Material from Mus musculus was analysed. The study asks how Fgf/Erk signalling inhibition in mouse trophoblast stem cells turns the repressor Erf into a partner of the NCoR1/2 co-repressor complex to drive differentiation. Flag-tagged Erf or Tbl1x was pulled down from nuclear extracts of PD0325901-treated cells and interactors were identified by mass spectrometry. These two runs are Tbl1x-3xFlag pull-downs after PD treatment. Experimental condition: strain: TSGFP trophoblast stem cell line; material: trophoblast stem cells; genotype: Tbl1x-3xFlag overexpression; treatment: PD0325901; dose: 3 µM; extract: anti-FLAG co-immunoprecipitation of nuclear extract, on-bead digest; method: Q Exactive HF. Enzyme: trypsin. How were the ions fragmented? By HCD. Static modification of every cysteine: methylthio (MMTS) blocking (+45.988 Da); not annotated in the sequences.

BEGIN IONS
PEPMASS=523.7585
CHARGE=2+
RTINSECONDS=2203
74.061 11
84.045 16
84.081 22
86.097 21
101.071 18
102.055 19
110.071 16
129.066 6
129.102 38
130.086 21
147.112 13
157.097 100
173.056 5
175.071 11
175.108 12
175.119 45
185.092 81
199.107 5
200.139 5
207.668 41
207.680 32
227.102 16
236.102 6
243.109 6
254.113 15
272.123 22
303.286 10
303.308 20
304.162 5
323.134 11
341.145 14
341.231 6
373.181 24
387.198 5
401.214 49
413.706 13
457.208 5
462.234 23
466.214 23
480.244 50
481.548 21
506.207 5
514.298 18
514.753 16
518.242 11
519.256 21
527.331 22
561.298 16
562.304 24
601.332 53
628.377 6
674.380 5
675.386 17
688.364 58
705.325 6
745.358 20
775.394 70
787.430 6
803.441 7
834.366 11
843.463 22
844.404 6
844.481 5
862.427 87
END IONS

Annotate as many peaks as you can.
y1 (175.119), y2 (304.162), y3 (401.214), y4 (514.298), y5 (601.332), y6 (688.364), y7 (775.394), y8 (862.427), y9++ (480.244), b2 (185.092), b3 (272.123), b3-H2O (254.113), b4-H2O (341.145), a2 (157.097), prec-H2O++ (514.753), internal SS (175.071), internal PE-CO (199.107), internal PE (227.102), imm E-H2O (84.045), imm L/I (86.097), imm E (102.055)

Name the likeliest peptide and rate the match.
  SPSSSSLPER (99%)
Likely interfering peptide: GGQQLVASER/2 at m/z 522.78, with b3 (243.109), y4 (462.234), y5 (561.298), y6 (674.380)